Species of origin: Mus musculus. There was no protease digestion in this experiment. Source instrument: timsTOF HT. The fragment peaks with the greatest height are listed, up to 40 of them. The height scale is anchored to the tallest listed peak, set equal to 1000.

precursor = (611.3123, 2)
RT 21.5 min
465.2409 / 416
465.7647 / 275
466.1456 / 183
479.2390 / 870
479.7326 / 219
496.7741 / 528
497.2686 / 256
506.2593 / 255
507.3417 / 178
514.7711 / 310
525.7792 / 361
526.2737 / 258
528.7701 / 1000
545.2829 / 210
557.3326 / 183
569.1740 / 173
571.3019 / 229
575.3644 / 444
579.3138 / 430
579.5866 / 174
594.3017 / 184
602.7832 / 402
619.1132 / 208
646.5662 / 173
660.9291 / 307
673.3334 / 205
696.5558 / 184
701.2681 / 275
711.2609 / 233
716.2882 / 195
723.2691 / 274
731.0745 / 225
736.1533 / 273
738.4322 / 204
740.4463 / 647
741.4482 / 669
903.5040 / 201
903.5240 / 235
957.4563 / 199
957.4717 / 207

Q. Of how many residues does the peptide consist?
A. A total of 10 residues.

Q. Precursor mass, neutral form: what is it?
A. 1220.610 Da. Working: subtract the proton mass 1.00728 from the m/z, then multiply by 2.

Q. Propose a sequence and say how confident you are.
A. NGM[Oxidation]YPHKLVF, 99%

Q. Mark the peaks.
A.
479.2390 b8++
525.7792 y8++
528.7701 b9++
575.3644 internal PHKLV
579.3138 precursor-CH4SO++
602.7832 precursor-NH3++
716.2882 b6+
740.4463 y6+
903.5040 y7+
957.4563 b8+

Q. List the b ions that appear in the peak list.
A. b6, b8 and b9.

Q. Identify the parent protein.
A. Large ribosomal subunit protein eL6 (Rpl6, P47911), residues 287 to 296.

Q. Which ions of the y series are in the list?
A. y6, y7 and y8.

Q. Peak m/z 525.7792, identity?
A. The m/z 525.7792 peak is y8++, meaning the last 8 residues (MYPHKLVF), charge 2+.